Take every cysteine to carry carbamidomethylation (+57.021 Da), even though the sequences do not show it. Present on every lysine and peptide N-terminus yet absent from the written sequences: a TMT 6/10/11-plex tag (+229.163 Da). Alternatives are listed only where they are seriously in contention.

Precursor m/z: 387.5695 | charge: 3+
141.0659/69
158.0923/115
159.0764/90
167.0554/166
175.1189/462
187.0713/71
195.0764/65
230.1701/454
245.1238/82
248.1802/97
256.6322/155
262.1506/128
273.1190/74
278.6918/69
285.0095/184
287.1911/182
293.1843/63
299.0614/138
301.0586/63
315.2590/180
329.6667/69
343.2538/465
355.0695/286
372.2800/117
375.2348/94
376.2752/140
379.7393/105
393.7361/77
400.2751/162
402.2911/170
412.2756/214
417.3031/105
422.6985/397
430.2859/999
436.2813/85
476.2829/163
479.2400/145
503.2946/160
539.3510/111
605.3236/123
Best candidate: GLRETLSR
Probability correct: 99%
Not ruled out: none
Modified residues: only the fixed ones
Monoisotopic mass: 1159.6876 Da
Error: -0.8 ppm
Matched intensity: 33%
Backbone bonds with an ion: 7 of 7
Source protein: Protein Z-dependent protease inhibitor (SERPINA10, Q9UK55)
Protein positions: 147-154
Species: Homo sapiens
Order not fixed by the main ion series: none
Explained peaks: 158.09: y_1-NH3, 175.12: y_1, 230.17: tag ion, 245.12: y_2-NH3, 262.15: y_2, 278.69: b_3++, 287.19: b_1, 372.28: a_2, 375.23: y_3, 393.74: b_5++, 400.28: b_2, 476.28: y_4, 539.35: b_3-NH3, 605.32: y_5

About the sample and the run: Species sampled: Homo sapiens. Conditions of this sample: material: lung tissue; clinical group: never-smoker lung adenocarcinoma without EGFR or ALK alteration; extract: tryptic peptides, high-pH reversed-phase fraction, global proteome; fraction: 19. Digested with trypsin. Acquired on Q Exactive with HCD.